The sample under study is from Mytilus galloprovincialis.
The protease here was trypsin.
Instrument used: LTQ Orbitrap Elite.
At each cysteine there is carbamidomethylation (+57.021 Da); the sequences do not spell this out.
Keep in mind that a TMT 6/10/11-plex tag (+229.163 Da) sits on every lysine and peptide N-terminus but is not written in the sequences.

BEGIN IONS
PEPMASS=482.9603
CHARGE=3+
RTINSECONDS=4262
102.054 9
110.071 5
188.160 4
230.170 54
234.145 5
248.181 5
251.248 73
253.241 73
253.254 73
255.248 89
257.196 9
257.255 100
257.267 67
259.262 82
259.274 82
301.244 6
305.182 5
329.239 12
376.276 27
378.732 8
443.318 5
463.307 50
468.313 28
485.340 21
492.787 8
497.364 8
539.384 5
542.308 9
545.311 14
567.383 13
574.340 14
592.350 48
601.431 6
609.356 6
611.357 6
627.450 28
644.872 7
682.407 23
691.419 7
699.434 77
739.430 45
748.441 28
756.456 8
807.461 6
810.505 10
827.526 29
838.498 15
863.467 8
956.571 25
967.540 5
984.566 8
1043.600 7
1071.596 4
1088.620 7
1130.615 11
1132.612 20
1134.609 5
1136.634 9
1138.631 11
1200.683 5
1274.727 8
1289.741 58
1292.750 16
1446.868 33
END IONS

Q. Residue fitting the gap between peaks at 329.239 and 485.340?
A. Difference 156.101, in line with arginine (R) (residue mass 156.101).

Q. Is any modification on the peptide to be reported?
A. None.

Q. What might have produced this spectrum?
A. VRVDGVESK
Posterior probability: 99%

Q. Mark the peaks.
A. {"102.05": "Imm-E", "230.17": "cleaved tag", "301.24": "a1", "329.24": "b1", "376.28": "y1", "378.73": "b5^2", "463.31": "y2", "468.31": "b2-17", "485.34": "b2", "492.79": "b7^2", "567.38": "b3-17", "574.34": "y3-18", "592.35": "y3", "682.41": "b4-17", "691.42": "y4", "699.43": "b4", "739.43": "b5-17", "748.44": "y5", "756.46": "b5", "838.50": "b6-17", "863.47": "y6", "956.57": "a7", "967.54": "b7-17", "984.57": "b7", "1043.60": "a8", "1071.60": "b8", "1446.87": "parent"}